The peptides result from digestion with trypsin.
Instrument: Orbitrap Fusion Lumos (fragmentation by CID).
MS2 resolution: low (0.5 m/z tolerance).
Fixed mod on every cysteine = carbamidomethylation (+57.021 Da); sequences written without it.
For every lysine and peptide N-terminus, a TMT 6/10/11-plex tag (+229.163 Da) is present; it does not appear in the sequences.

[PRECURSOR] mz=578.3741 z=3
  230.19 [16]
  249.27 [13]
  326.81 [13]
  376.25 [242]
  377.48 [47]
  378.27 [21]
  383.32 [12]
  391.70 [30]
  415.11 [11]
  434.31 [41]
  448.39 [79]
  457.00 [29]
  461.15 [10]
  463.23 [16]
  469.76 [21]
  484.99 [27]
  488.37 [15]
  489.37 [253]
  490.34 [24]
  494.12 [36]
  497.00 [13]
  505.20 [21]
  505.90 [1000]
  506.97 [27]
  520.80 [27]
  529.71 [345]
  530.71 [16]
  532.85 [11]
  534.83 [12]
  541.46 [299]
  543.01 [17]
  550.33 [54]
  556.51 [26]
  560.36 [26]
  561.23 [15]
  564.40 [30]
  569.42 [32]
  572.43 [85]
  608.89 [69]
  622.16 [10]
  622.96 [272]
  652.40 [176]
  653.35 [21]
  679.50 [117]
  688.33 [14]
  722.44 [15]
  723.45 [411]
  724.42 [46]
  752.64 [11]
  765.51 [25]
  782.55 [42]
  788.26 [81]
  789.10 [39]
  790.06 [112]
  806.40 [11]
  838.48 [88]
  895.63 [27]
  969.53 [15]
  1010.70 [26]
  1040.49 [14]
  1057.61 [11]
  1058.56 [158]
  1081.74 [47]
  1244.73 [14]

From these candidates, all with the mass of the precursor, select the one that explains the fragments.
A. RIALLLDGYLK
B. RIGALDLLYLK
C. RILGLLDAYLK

Option C. A count of matched b and y ions gives 10 for A, 14 for B and 19 for C.

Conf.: 99%
Interpreted peaks: [(505.90, "b7++"), (723.45, "y4"), (541.46, "b8++"), (622.96, "b9++"), (489.37, "y2"), (376.25, "y1"), (652.40, "y3"), (679.50, "b10++"), (838.48, "y5"), (572.43, "precursor-H2O+++"), (448.39, "b6++"), (608.89, "y9-H2O++"), (1081.74, "b8"), (724.42, "y4 isotope"), (782.55, "b5"), (391.70, "b5++"), (895.63, "b6"), (1010.70, "b7"), (765.51, "b5-NH3"), (490.34, "y2 isotope"), (653.35, "y3 isotope"), (1244.73, "b9")]